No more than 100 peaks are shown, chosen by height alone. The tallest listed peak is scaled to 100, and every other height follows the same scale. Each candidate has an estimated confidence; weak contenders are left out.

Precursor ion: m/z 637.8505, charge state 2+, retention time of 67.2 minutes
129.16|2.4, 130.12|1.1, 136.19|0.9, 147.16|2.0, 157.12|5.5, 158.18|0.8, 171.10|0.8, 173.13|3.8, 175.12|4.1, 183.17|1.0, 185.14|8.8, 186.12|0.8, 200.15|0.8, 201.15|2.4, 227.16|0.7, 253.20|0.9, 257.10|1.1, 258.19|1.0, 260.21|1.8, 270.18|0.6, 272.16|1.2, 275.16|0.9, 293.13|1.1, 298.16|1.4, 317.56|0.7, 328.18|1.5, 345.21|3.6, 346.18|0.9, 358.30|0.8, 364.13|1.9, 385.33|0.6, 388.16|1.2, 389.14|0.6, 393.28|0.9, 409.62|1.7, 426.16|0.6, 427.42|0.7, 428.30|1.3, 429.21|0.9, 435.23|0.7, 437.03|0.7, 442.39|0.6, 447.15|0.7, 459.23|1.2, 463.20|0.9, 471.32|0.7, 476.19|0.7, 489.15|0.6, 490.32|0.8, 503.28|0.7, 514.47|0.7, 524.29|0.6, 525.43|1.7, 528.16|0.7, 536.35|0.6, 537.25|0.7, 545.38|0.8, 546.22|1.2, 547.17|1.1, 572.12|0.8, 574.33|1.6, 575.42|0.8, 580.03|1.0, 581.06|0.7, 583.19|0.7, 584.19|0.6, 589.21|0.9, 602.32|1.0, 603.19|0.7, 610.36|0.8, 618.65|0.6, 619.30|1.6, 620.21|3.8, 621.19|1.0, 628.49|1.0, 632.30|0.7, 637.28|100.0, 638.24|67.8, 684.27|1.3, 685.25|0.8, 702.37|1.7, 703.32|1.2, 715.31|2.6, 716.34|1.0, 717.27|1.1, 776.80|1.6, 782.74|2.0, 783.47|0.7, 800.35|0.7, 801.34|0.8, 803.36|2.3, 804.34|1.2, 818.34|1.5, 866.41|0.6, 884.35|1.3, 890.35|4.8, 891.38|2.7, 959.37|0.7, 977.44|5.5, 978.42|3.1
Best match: IALSSTQDALQK, 99%
Chemical formula: C54H95N15O20
Cleavages seen: 10 of 11
From protein: MORC family CW-type zinc finger protein 1 (Morc1, Q9WVL5)
Observed mass: 1273.686 Da
Fragment ions:
- b2, 185.14
- y9, 977.44
- a2, 157.12
- y8, 890.35
- y9 13C, 978.42
- y8 13C, 891.38
- y7, 803.36
- y1, 147.16
- y6, 702.37
- y5, 574.33
- b3, 298.16
- y3, 388.16
- y4, 459.23
- y7 13C, 804.34
- y2-H2O, 257.10
- y2, 275.16
- y5 13C, 575.42
- y9++, 489.15
- a3, 270.18
- y4-NH3, 442.39
- b4, 385.33

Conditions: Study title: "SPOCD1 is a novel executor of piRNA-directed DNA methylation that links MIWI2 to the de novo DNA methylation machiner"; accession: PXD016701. The analysed material came from Mus musculus. Sample conditions: material: foetal testis; time: embryonic day 16.5; genotype: Spocd1 HA-tagged (Spocd1HA/+); treatment: benzonase; extract: anti-HA immunoprecipitation. Proteolytic enzyme: trypsin. Peptides were fragmented with HCD and the spectra were recorded on Orbitrap Fusion Lumos. MS2 resolution: low (0.5 m/z tolerance).